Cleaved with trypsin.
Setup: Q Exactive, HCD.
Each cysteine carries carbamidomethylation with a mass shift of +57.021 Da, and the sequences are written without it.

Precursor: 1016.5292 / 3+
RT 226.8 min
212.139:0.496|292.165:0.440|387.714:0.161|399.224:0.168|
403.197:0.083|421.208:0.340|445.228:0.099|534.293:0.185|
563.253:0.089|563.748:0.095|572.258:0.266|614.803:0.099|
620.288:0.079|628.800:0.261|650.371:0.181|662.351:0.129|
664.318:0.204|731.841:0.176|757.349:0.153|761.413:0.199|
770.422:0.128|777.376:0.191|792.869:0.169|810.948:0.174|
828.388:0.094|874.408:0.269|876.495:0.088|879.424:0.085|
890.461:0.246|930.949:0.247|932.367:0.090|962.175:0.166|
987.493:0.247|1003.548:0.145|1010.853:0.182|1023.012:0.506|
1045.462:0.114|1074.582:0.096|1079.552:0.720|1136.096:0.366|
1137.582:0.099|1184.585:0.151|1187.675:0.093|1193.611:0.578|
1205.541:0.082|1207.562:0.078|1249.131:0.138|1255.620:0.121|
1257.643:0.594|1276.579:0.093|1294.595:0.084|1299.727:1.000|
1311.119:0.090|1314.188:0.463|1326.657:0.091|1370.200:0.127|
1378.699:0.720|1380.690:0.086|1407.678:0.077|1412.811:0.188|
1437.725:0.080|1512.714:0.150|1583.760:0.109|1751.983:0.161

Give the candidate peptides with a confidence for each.
YKELQDIIAILGLDELSEDDRQTVDR
Match confidence: 0.99
Also possible: -

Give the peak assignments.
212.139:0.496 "?"|292.165:0.440 "b2"|387.714:0.161 "y6(2+)"|399.224:0.168 "internal-LGLD"|
403.197:0.083 "b3-H2O"|421.208:0.340 "b3"|445.228:0.099 "y7(2+)"|534.293:0.185 "b4"|
563.253:0.089 "?"|563.748:0.095 "?"|572.258:0.266 "?"|614.803:0.099 "?"|
620.288:0.079 "?"|628.800:0.261 "?"|650.371:0.181 "?"|662.351:0.129 "b5"|
664.318:0.204 "?"|731.841:0.176 "y12(2+)"|757.349:0.153 "?"|761.413:0.199 "?"|
770.422:0.128 "?"|777.376:0.191 "b6"|792.869:0.169 "?"|810.948:0.174 "?"|
828.388:0.094 "?"|874.408:0.269 "y15(2+)"|876.495:0.088 "?"|879.424:0.085 "?"|
890.461:0.246 "b7"|930.949:0.247 "y16(2+)"|932.367:0.090 "?"|962.175:0.166 "y25(3+)"|
987.493:0.247 "y17(2+)"|1003.548:0.145 "b8"|1010.853:0.182 "prec-NH3(3+)"|1023.012:0.506 "y18(2+)"|
1045.462:0.114 "?"|1074.582:0.096 "b9"|1079.552:0.720 "y19(2+)"|1136.096:0.366 "y20(2+)"|
1137.582:0.099 "b20(2+)"|1184.585:0.151 "?"|1187.675:0.093 "b10"|1193.611:0.578 "y21(2+)"|
1205.541:0.082 "?"|1207.562:0.078 "?"|1249.131:0.138 "y22-NH3(2+)"|1255.620:0.121 "?"|
1257.643:0.594 "y22(2+)"|1276.579:0.093 "?"|1294.595:0.084 "?"|1299.727:1.000 "?"|
1311.119:0.090 "?"|1314.188:0.463 "y23(2+)"|1326.657:0.091 "?"|1370.200:0.127 "y24-NH3(2+)"|
1378.699:0.720 "y24(2+)"|1380.690:0.086 "?"|1407.678:0.077 "?"|1412.811:0.188 "?"|
1437.725:0.080 "?"|1512.714:0.150 "?"|1583.760:0.109 "?"|1751.983:0.161 "?"